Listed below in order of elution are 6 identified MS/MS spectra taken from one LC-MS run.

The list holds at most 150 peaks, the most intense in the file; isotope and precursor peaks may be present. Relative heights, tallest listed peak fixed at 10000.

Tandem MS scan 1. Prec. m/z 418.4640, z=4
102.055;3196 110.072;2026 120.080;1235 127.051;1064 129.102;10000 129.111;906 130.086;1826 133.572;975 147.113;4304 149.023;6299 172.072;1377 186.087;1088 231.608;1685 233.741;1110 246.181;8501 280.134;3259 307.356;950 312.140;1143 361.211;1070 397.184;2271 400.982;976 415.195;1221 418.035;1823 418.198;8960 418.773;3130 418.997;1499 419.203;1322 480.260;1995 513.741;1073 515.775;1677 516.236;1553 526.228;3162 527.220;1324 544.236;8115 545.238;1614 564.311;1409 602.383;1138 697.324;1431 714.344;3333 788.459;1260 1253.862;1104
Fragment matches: 102.055 (a1), 129.102 (y1-H2O), 130.086 (y1-NH3), 147.113 (y1), 172.072 (internal GN), 246.181 (y2), 312.140 (b5-H2O²⁺), 361.211 (y3), 397.184 (b3-H2O), 415.195 (b3), 480.260 (y9²⁺), 515.775 (y10²⁺), 526.228 (b4-H2O), 527.220 (b4-NH3), 544.236 (b4), 545.238 (b4 iso1), 564.311 (y11²⁺), 602.383 (y5), 788.459 (y7)
Shortlist:
#1 EREEPAGNGEIKDVK (prob. 0.99)
Formula: C69H115N21O27; Precursor mass error: -0.1 ppm; Intensity explained: 55%; Order taken from the database: E1-E3, G7-N8, G9-E10, I11-K12

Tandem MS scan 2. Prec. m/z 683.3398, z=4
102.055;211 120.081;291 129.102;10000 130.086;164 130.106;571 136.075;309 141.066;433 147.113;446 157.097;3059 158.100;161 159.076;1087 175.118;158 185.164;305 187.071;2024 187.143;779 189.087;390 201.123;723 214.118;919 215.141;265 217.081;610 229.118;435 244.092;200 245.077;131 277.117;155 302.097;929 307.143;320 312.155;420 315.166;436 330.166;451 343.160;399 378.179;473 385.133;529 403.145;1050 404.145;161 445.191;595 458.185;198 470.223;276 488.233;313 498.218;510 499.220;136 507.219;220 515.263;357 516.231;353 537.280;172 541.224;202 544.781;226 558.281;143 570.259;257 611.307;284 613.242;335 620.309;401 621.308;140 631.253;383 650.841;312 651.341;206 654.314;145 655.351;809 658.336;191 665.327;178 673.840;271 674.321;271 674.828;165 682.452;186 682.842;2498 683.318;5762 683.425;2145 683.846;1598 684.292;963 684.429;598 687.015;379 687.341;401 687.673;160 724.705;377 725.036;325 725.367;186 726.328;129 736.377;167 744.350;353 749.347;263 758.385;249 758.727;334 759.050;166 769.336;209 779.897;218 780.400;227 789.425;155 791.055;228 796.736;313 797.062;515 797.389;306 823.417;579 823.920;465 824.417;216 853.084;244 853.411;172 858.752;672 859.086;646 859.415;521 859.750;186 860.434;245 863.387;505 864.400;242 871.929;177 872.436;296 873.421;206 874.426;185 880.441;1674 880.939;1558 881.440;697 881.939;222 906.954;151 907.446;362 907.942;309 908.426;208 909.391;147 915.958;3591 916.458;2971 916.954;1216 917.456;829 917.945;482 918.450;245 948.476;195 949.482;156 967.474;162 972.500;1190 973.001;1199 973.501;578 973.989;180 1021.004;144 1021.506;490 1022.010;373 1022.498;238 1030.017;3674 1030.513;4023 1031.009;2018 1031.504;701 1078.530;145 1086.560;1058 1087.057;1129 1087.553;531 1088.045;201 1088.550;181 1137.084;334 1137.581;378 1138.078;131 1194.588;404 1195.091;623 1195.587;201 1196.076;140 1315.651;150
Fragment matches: 102.055 (imm. E), 129.102 (a2), 130.086 (y1-NH3), 130.106 (a2 iso1), 147.113 (y1), 157.097 (b2), 158.100 (b2 iso1), 159.076 (internal GE-CO), 187.071 (internal GE), 189.087 (internal DT-CO), 201.123 (internal ID-CO), 214.118 (b3), 217.081 (internal DT), 229.118 (internal ID), 244.092 (internal NE), 245.077 (internal ED), 302.097 (internal GED), 307.143 (y2), 312.155 (internal DTI-H2O), 315.166 (a4), 330.166 (internal DTI), 343.160 (b4), 378.179 (y3), 403.145 (internal GEDT), 404.145 (internal GEDT iso1), 445.191 (internal DTID), 458.185 (b5), 507.219 (y4), 541.224 (b6-H2O), 620.309 (y5), 621.308 (y5 iso1), 654.314 (b7-H2O), 658.336 (y11²⁺), 687.015 (y18³⁺), 724.705 (y19³⁺), 725.036 (y19³⁺ iso1), 725.367 (y19³⁺ iso2), 736.377 (y12²⁺), 749.347 (y6), 758.385 (y20³⁺), 769.336 (b8-H2O), 779.897 (y13²⁺), 780.400 (y13²⁺ iso1), 796.736 (y21³⁺), 823.417 (y14²⁺), 823.920 (y14²⁺ iso1), 824.417 (y14²⁺ iso2), 858.752 (y23³⁺), 859.086 (y23³⁺ iso1), 859.415 (y23³⁺ iso2), 859.750 (y23³⁺ iso3), 863.387 (y7), 871.929 (y15-NH3²⁺), 872.436 (y15-NH3²⁺ iso1), 880.441 (y15²⁺), 880.939 (y15²⁺ iso1), 881.440 (y15²⁺ iso2), 881.939 (y15²⁺ iso3), 906.954 (y16-H2O²⁺), 907.446 (y16-NH3²⁺), 907.942 (y16-NH3²⁺ iso1), 915.958 (y16²⁺), 916.458 (y16²⁺ iso1), 916.954 (y16²⁺ iso2), 917.456 (y16²⁺ iso3), 972.500 (y17²⁺), 973.001 (y17²⁺ iso1), 973.501 (y17²⁺ iso2), 1021.004 (y18-H2O²⁺), 1021.506 (y18-NH3²⁺), 1022.010 (y18-NH3²⁺ iso1), 1030.017 (y18²⁺), 1030.513 (y18²⁺ iso1), 1031.009 (y18²⁺ iso2), 1031.504 (y18²⁺ iso3), 1086.560 (y19²⁺), 1087.057 (y19²⁺ iso1), 1087.553 (y19²⁺ iso2), 1088.045 (y19²⁺ iso3), 1137.084 (y20²⁺), 1137.581 (y20²⁺ iso1), 1138.078 (y20²⁺ iso2), 1194.588 (y21²⁺), 1195.091 (y21²⁺ iso1), 1195.587 (y21²⁺ iso2), 1315.651 (y11)
Shortlist:
#1 GVGEDTIDIANSSRPINKNELEAC[Carbamidomethyl]K (prob. 0.99)
Formula: C112H188N34O43S; Precursor mass error: +0.4 ppm; Intensity explained: 70%; Order taken from the database: G1-V2, P15-K18

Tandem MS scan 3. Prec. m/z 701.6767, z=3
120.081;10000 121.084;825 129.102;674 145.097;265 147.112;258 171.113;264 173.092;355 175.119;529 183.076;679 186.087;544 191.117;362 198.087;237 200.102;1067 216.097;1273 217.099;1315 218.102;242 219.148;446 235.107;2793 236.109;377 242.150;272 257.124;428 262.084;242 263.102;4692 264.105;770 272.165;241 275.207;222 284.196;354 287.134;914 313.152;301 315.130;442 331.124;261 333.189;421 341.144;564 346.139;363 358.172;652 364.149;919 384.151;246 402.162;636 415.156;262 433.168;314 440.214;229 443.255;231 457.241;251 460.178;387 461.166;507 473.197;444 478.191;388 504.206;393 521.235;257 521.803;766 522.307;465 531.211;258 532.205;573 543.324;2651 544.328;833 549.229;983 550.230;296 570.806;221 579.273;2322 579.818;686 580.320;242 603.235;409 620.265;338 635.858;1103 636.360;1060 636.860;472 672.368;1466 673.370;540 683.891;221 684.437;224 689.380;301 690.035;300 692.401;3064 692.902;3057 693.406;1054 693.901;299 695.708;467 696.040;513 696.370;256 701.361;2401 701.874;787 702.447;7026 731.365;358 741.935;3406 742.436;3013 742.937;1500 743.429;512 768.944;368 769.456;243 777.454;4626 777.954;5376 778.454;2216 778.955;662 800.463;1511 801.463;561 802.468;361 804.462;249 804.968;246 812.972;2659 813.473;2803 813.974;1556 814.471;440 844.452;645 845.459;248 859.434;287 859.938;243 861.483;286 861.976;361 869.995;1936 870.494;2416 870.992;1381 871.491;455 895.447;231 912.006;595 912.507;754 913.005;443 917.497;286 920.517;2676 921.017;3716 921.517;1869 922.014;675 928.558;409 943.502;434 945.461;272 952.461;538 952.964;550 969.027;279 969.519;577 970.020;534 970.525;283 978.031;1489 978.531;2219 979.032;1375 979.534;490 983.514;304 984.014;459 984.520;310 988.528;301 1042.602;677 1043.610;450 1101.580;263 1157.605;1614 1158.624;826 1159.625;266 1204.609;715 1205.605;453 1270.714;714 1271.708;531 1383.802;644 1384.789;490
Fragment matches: 129.102 (y1-H2O), 147.112 (y1), 183.076 (b2-NH3), 200.102 (b2), 275.207 (y2), 287.134 (a3), 315.130 (b3), 689.380 (y6), 859.434 (y16²⁺), 859.938 (y16²⁺ iso1), 917.497 (y8), 952.461 (y18²⁺), 952.964 (y18²⁺ iso1), 988.528 (y9), 1204.609 (y11), 1205.605 (y11 iso1)
Shortlist:
#1 AQDATNANLSEADIDALDKK (prob. 0.90)
Formula: C86H143N25O36; Precursor mass error: -2.1 ppm; Intensity explained: 5%; Protein match: Conserved hypothetical exported protein (RL2684, Q1MFV0); Protein positions: 55-74; Order taken from the database: A1-Q2, T5-L9, S10-E11, D13-I14, D15-D18
Probably co-isolated: FDTNAAVLIDNKKEPIGTR [z=3] - 175.119 (y1), 263.102 (b2), 333.189 (y3), 364.149 (b3), 478.191 (b4), 543.324 (y5), 549.229 (b5), 620.265 (b6), 672.368 (y6), 800.463 (y7), 928.558 (y8), 1042.602 (y9), 1270.714 (y11)

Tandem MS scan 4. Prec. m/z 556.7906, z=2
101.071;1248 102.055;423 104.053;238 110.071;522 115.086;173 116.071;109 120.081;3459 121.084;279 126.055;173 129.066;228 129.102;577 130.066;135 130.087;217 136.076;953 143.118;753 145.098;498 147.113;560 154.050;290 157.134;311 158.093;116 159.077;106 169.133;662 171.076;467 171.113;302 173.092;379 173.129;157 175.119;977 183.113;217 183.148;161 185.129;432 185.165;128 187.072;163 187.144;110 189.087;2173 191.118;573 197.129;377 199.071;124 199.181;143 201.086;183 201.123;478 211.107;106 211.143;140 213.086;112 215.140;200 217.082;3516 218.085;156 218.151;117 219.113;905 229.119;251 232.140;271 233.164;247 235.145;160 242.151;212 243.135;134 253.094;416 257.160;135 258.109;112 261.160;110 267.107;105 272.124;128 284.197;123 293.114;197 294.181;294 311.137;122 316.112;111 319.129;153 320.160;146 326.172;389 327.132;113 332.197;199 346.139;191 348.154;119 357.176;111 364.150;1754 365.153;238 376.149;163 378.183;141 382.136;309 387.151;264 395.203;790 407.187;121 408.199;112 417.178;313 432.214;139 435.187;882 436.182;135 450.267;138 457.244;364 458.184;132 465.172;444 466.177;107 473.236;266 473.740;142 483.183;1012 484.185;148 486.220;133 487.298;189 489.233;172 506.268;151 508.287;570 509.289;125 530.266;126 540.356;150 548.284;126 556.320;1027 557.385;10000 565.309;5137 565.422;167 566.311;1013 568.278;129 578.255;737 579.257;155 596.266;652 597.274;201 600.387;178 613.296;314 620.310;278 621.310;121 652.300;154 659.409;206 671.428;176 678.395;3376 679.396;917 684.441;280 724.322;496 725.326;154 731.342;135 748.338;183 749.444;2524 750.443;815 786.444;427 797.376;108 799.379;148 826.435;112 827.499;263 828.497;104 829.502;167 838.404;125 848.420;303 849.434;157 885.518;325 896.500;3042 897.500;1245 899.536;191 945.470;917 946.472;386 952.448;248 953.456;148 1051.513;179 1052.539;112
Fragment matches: 102.055 (imm. E), 120.081 (imm. F), 121.084 (imm. F iso1), 136.076 (imm. Y), 143.118 (internal LG-CO), 157.134 (internal AL-CO), 158.093 (y1-NH3), 171.113 (internal LG), 175.119 (y1), 185.129 (internal AL), 189.087 (a2), 191.118 (internal FA-CO), 199.071 (b2-H2O), 217.082 (b2), 218.085 (b2 iso1), 219.113 (internal FA), 232.140 (y2), 242.151 (internal ALG), 284.197 (internal LGL), 332.197 (internal FAL), 346.139 (b3-H2O), 348.154 (internal EFA), 364.150 (b3), 365.153 (b3 iso1), 395.203 (y3), 417.178 (b4-H2O), 435.187 (b4), 508.287 (y4), 509.289 (y4 iso1), 530.266 (b5-H2O), 565.309 (y5), 566.311 (y5 iso1), 678.395 (y6), 679.396 (y6 iso1), 896.500 (y8), 897.500 (y8 iso1)
Shortlist:
#1 SEFALGLYGR (prob. 0.99)
Formula: C51H77N13O15; Precursor mass error: +0.4 ppm; Intensity explained: 47%; Order taken from the database: S1-E2
Probably co-isolated: DHETLQPVEYYFK [z=3] - 147.113 (y1), 253.094 (b2), 294.181 (y2), 382.136 (b3), 457.244 (y3), 483.183 (b4), 596.266 (b5), 620.310 (y4), 724.322 (b6), 848.420 (y6), 945.470 (y7)

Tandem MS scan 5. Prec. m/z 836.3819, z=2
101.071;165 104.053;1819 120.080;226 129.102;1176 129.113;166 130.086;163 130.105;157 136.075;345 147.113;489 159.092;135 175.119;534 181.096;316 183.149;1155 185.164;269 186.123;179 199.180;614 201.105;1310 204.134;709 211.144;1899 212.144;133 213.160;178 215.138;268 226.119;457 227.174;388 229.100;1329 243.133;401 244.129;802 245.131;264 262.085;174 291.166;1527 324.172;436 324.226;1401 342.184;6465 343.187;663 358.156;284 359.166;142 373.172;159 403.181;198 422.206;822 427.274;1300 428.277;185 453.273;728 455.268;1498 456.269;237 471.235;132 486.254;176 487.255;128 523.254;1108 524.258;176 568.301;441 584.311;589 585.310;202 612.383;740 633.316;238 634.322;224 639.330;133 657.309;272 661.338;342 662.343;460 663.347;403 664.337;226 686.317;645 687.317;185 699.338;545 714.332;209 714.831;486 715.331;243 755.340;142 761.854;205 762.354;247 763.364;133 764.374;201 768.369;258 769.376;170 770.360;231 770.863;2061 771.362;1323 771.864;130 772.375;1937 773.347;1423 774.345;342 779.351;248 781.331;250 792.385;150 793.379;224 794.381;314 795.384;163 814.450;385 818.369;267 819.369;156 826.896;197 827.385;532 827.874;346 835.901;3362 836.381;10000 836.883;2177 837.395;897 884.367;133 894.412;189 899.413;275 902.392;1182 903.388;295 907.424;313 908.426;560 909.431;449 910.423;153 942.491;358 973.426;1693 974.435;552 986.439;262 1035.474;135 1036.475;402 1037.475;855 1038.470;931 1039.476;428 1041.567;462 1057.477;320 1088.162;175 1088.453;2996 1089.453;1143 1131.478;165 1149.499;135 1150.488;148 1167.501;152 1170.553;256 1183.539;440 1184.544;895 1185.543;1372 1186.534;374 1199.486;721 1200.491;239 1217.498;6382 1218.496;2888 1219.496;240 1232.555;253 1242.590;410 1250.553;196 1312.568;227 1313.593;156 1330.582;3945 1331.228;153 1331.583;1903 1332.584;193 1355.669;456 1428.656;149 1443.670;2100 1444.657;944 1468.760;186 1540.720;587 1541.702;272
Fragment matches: 104.053 (imm. M), 129.102 (y1-H2O), 130.086 (y1-NH3), 130.105 (y1-H2O iso1), 136.075 (imm. Y), 147.113 (y1), 183.149 (internal PL-CO), 186.123 (y2-H2O), 199.180 (internal LI-CO), 201.105 (a2), 204.134 (y2), 211.144 (internal PL), 215.138 (internal IE-CO), 227.174 (internal LI), 229.100 (b2), 243.133 (internal IE), 291.166 (y3), 324.172 (b3-H2O), 324.226 (internal PLI), 342.184 (b3), 343.187 (b3 iso1), 422.206 (y4), 427.274 (a4), 428.277 (a4 iso1), 453.273 (internal PLIE), 455.268 (b4), 456.269 (b4 iso1), 523.254 (y5), 524.258 (y5 iso1), 584.311 (b5), 585.310 (b5 iso1), 639.330 (internal PLIEDA), 686.317 (y6), 687.317 (y6 iso1), 699.338 (b6), 755.340 (y7-H2O), 761.854 (y14-H2O²⁺), 762.354 (y14-NH3²⁺), 770.863 (y14²⁺), 771.362 (y14²⁺ iso1), 771.864 (y14²⁺ iso2), 773.347 (y7), 774.345 (y7 iso1), 827.385 (prec-H2O²⁺), 827.874 (prec-NH3²⁺), 836.381 (prec²⁺), 836.883 (prec²⁺ iso1), 899.413 (b8), 902.392 (y8), 903.388 (y8 iso1), 973.426 (y9), 974.435 (y9 iso1), 1088.453 (y10), 1089.453 (y10 iso1), 1199.486 (y11-H2O), 1200.491 (y11-H2O iso1), 1217.498 (y11), 1218.496 (y11 iso1), 1219.496 (y11 iso2), 1232.555 (b11-H2O), 1250.553 (b11), 1312.568 (y12-H2O), 1330.582 (y12), 1331.583 (y12 iso1), 1332.584 (y12 iso2), 1443.670 (y13), 1540.720 (y14)
Shortlist:
#1 MPLIEDAESYTMSGK (prob. 0.99)
Formula: C71H114N16O26S2; Precursor mass error: -2.3 ppm; Intensity explained: 71%; Order taken from the database: none
Probably co-isolated: IVSGLAREEGDDLIVQSDPALVGR [z=3] - 175.119 (y1), 213.160 (b2), 612.383 (y6), 1041.567 (y10), 1242.590 (b12), 1355.669 (b13), 1468.760 (b14)

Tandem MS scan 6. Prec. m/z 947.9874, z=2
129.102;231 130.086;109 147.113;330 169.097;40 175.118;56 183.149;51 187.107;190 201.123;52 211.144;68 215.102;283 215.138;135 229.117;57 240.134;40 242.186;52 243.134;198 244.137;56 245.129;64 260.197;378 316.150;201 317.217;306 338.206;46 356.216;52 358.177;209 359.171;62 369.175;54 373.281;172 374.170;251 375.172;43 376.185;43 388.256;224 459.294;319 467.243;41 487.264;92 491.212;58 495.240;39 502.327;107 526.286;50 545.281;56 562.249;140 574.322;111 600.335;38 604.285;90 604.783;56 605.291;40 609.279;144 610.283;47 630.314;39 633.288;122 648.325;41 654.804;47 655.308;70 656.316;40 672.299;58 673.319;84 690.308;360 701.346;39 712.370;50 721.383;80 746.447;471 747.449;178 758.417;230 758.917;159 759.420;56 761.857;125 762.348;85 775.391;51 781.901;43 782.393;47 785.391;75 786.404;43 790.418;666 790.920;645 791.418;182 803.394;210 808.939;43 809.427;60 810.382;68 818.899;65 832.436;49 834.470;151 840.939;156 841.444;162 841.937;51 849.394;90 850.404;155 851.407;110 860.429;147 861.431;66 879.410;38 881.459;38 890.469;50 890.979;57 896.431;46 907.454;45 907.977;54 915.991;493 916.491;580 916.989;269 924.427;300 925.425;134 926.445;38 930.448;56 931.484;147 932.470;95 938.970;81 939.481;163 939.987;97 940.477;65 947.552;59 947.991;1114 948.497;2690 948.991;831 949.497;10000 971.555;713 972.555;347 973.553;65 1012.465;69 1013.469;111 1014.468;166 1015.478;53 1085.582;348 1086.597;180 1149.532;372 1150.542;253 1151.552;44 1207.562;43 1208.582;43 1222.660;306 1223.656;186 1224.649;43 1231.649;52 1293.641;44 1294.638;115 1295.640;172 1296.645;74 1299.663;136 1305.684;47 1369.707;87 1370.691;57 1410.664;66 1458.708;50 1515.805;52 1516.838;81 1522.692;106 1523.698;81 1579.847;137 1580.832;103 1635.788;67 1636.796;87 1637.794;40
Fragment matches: 129.102 (y1-H2O), 130.086 (y1-NH3), 147.113 (y1), 183.149 (internal PL-CO), 187.107 (a2), 201.123 (internal VT), 211.144 (internal PL), 215.102 (b2), 215.138 (internal EI-CO), 242.186 (y2-H2O), 243.134 (internal EI), 244.137 (internal EI iso1), 245.129 (internal PF), 260.197 (y2), 316.150 (b3), 338.206 (internal EIL-H2O), 356.216 (internal EIL), 358.177 (internal PLM[Oxidation]), 373.281 (y3), 374.170 (internal PFE), 375.172 (internal PFE iso1), 495.240 (internal PLM[Oxidation]H), 502.327 (y4), 526.286 (b5), 600.335 (internal PFEIL), 609.279 (internal PLM[Oxidation]HN), 610.283 (internal PLM[Oxidation]HN iso1), 655.308 (b6-H2O), 656.316 (b6-H2O iso1), 673.319 (b6), 712.370 (internal PQPFEI), 746.447 (y6), 747.449 (y6 iso1), 758.417 (y13-CH4SO²⁺), 758.917 (y13-CH4SO²⁺ iso1), 759.420 (y13-CH4SO²⁺ iso2), 761.857 (b13²⁺), 781.901 (y13-NH3²⁺), 790.418 (y13²⁺), 790.920 (y13²⁺ iso1), 791.418 (y13²⁺ iso2), 808.939 (y14-CH4SO²⁺), 810.382 (b7), 832.436 (y14-NH3²⁺), 840.939 (y14²⁺), 841.444 (y14²⁺ iso1), 860.429 (b8-CH4SO), 861.431 (b8-CH4SO iso1), 881.459 (y15-H2O²⁺), 890.469 (y15²⁺), 890.979 (y15²⁺ iso1), 896.431 (a8), 915.991 (prec-CH4SO²⁺), 916.491 (prec-CH4SO²⁺ iso1), 916.989 (prec-CH4SO²⁺ iso2), 924.427 (b8), 925.425 (b8 iso1), 938.970 (prec-H2O²⁺), 939.481 (prec-NH3²⁺), 939.987 (prec-NH3²⁺ iso1), 947.991 (prec²⁺), 971.555 (y8), 972.555 (y8 iso1), 973.553 (y8 iso2), 1085.582 (y9), 1149.532 (b10), 1150.542 (b10 iso1), 1151.552 (b10 iso2), 1222.660 (y10), 1223.656 (y10 iso1), 1224.649 (y10 iso2), 1369.707 (y11), 1458.708 (b13-CH4SO), 1522.692 (b13), 1523.698 (b13 iso1), 1579.847 (y13), 1635.788 (b14), 1636.796 (b14 iso1), 1637.794 (b14 iso2)
Shortlist:
#1 DVTPLM[Oxidation]HNPQPFEILK (prob. 0.99)
Formula: C86H135N21O25S; Precursor mass error: -3.0 ppm; Intensity explained: 42%; Order taken from the database: P4-L5, P9-Q10, P11-F12

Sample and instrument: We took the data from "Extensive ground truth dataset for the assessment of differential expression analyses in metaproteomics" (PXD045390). Peptides were generated by digestion with trypsin. MS2 spectra: HCD, acquired on Orbitrap Exploris 480.